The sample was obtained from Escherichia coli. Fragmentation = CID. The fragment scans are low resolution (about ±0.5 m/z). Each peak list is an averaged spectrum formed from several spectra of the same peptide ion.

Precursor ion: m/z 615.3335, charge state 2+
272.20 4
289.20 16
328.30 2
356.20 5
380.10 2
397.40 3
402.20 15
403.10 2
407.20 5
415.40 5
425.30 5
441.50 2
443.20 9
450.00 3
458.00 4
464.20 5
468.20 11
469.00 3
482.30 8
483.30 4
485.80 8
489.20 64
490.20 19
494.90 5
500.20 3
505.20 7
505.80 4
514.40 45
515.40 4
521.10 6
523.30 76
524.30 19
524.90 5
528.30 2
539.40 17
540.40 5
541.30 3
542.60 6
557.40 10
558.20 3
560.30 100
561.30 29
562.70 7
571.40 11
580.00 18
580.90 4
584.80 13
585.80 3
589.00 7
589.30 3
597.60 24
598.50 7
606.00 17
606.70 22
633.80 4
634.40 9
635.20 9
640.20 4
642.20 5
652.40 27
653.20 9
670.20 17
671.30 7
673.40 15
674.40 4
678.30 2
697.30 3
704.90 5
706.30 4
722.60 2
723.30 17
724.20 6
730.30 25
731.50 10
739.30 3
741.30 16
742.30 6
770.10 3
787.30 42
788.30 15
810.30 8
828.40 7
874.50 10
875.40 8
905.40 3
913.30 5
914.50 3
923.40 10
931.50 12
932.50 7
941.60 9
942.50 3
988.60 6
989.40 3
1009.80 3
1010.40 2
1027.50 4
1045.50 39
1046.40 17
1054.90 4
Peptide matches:
#1 AIGGGSGGIASINR - confident, 99%
Molecular formula: C50H88N18O18 | Theoretical neutral mass: 1228.6524 Da | Bonds covered: 11 of 13 | Protein: Glutathione reductase (gor, P06715)
Fragment annotation: 289.20 y2, 402.20 y3, 489.20 y4, 560.30 y5, 673.40 y6, 730.30 y7, 787.30 y8, 874.50 y9, 931.50 y10, 1045.50 y12, 523.30 y12^2, 580.00 y13^2, 356.20 b5, 443.20 b6, 500.20 b7, 670.20 b9, 741.30 b10, 828.40 b11, 514.40 y12-H2O^2, 723.30 b10-H2O, 810.30 b11-H2O, 923.40 b12-H2O, 403.10 y3+i, 490.20 y4+i, 561.30 y5+i, 671.30 b9+i, 674.40 y6+i, 724.20 b10-H2O+i, 742.30 b10+i, 788.30 y8+i, 932.50 y10+i, 1046.40 y12+i